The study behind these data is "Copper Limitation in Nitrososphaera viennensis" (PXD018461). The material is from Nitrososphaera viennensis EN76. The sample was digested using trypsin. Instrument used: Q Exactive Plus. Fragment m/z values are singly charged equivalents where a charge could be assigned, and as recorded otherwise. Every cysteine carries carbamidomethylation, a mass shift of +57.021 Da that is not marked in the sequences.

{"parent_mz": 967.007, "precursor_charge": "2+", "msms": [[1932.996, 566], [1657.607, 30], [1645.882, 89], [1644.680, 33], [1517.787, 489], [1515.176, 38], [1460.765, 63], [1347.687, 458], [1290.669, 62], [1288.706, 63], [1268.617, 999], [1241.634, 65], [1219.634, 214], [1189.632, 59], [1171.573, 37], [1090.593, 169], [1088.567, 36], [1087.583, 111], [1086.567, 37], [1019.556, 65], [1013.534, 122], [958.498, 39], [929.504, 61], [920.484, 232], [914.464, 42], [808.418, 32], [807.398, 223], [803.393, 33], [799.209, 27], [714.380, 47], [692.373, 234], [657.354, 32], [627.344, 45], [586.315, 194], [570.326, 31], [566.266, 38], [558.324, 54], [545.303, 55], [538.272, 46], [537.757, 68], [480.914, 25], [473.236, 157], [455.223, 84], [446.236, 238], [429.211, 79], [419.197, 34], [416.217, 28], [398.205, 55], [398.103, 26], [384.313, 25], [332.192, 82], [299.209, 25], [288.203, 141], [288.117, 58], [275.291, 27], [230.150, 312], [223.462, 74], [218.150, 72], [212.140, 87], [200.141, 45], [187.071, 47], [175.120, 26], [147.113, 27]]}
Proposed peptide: DATKGLGAEAVIDFVNNAK 99%
PTMs: none | Molecular formula: C84H137N23O29 | Theoretical neutral mass: 1931.9953 Da | Explained intensity: 69% | Cleavages seen: 17 of 18 | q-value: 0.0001 | Neutral mass: 1931.999 Da
Fragment assignments:
147.113  y1
187.071  b2
200.141  y2-18
212.140  int(TK-18)
218.150  y2
230.150  int(TK)
288.117  b3
299.209  int(KGL)
332.192  y3
398.205  b4-18
416.217  b4
429.211  y4-17
446.236  y4
455.223  b5-18
473.236  b5
545.303  y5
558.324  a6
586.315  b6
692.373  y6
714.380  b8
807.398  y7
914.464  b10
920.484  y8
958.498  precursor-17^2+
1013.534  b11
1019.556  y9
1090.593  y10
1219.634  y11
1241.634  b13
1290.669  y12
1347.687  y13
1460.765  y14
1517.787  y15
1645.882  y16
1932.996  precursor